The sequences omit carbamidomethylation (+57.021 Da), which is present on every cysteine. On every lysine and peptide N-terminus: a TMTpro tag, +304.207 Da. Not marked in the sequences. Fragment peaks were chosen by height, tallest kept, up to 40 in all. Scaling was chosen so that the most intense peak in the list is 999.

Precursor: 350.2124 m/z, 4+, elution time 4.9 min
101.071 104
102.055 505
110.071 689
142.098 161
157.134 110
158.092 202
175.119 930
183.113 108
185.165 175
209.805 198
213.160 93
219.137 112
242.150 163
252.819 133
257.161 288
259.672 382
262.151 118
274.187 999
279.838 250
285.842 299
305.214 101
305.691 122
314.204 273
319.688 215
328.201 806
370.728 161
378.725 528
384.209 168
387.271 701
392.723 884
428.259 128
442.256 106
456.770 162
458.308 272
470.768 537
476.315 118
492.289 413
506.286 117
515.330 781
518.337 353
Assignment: GRHEVGALVR
Conf.: 99%
Mods: only the fixed ones
Molecular formula: C54[13C]7H105N19[15N]2O16
Monoisotopic mass: 1396.8224 Da
Error: -1.3 ppm
Explained intensity: 75%
Bond coverage: 8 of 9
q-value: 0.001
Precursor neutral mass: 1396.820 Da
Order not fixed by the main ion series: G1-R2
Fragment assignments: 274.19 (y2) | 175.12 (y1) | 392.72 (b4(2+)) | 328.20 (b3(2+)) | 515.33 (y5) | 387.27 (y3) | 110.07 (immonium H) | 470.77 (b6(2+)) | 102.06 (immonium E) | 259.67 (b2(2+)) | 518.34 (b2) | 257.16 (y2-NH3) | 458.31 (y4) | 319.69 (b3-NH3(2+)) | 158.09 (y1-NH3) | 185.17 (internal LV-CO) | 384.21 (b4-NH3(2+)) | 242.15 (internal GAL) | 262.15 (b4(3+)) | 506.29 (b7(2+)) | 219.14 (b3(3+)) | 442.26 (b5(2+)) | 305.21 (whole tag) | 213.16 (internal LV)

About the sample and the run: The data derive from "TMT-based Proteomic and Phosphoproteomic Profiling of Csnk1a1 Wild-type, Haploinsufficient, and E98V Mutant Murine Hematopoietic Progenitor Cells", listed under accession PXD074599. Organism: Mus musculus. Sample details: material: hematopoietic progenitor cells; extract: total proteome; mixed genotypes: Csnk1a1 wild type, heterozygous floxed, haploinsufficient, E98V mutant; fraction: 28. The enzyme used for digestion was trypsin. MS instrument: Orbitrap Exploris 480 | fragmentation: HCD.